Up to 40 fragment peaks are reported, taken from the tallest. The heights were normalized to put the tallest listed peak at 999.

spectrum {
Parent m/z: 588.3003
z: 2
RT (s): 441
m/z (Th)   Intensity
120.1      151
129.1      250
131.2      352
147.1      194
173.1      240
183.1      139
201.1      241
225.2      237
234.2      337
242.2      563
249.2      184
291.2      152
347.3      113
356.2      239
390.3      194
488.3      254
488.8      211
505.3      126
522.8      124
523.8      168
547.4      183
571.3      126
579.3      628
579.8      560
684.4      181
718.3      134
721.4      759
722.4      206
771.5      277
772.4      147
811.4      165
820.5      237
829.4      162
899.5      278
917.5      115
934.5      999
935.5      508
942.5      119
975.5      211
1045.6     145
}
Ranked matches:
#1 LQNVSEDVGSK (99%)
Modified residues: none | Formula: C48H82N14O20 | Calculated mass: 1174.5830 Da | Protein: site-specific DNA-methyltransferase (adenine-specific) (Nmar_0606, A9A373) | Position in protein: 87-97 | Neutral mass: 1174.586 Da | Order not shown by the fragments: L1-Q2, S5-E6
Fragment annotation: y1-H2O (129.1) | y1 (147.1) | b2-NH3 (225.2) | y2 (234.2) | b2 (242.2) | y3 (291.2) | b3 (356.2) | y4 (390.3) | y5-NH3 (488.3) | y5 (505.3) | y10-H2O++ (522.8) | p-H2O++ (579.3) | y7 (721.4) | y7 13C (722.4) | y8 (820.5) | y9-NH3 (917.5) | y9 (934.5) | y9 13C (935.5) | b9 (942.5) | y10-NH3 (1045.6)

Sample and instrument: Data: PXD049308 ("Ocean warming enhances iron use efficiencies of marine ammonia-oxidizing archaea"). Material from Nitrosopumilus maritimus SCM1 was analysed. Sample details: strain: SCM1; material: whole cells; medium: trace metal clean medium with 1 mM ammonia. For digestion, trypsin was used. Mass spectrometer used: Orbitrap Fusion. Fragment m/z values are accurate only to about 0.5.